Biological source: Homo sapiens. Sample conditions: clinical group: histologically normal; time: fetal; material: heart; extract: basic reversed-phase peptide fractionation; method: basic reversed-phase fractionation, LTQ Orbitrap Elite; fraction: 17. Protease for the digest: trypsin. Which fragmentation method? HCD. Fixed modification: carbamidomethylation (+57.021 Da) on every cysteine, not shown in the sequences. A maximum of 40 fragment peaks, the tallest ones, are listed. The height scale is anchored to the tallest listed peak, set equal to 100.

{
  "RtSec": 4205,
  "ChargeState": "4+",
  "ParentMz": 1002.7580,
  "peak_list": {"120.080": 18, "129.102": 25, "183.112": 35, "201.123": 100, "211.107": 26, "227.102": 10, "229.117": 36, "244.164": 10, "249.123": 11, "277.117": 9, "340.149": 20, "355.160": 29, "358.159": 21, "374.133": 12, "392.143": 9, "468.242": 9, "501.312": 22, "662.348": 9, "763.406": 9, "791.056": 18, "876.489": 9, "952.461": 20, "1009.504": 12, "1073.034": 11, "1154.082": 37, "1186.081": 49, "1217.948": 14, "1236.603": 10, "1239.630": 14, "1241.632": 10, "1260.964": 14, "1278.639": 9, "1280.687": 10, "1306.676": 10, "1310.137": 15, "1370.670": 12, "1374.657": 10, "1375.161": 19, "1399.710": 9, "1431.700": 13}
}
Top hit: EVEFDASKIKIEFTPEQIEEFKEAFM[+15.9949]LFDRTPK
Certainty: probable
Error: +2.9 ppm | Explained intensity: 81% | Protein match: Myosin light chain 3 (MYL3, P08590) | Position in protein: 34-66 | Protein's organism: Homo sapiens
Fragment ions: 120.080 is imm(F) | 129.102 is y1-H2O | 201.123 is a2 | 211.107 is b2-H2O | 227.102 is int(PE) | 229.117 is b2 | 244.164 is y2 | 249.123 is int(FT) | 277.117 is int(EF) | 340.149 is b3-H2O | 355.160 is int(PEQ) | 358.159 is b3 | 374.133 is int(EFD-H2O) | 392.143 is int(EFD) | 468.242 is int(PEQI) | 501.312 is y4 | 763.406 is y6 | 791.056 is y19(3+) | 876.489 is y7 | 952.461 is y15(2+) | 1073.034 is y17(2+) | 1154.082 is y19-CH4SO(2+) | 1186.081 is y19(2+) | 1236.603 is y20(2+) | 1241.632 is y10 | 1306.676 is y11-CH4SO | 1310.137 is y21(2+) | 1370.670 is y11 | 1374.657 is y22(2+) | 1375.161 is y22(2+) isotope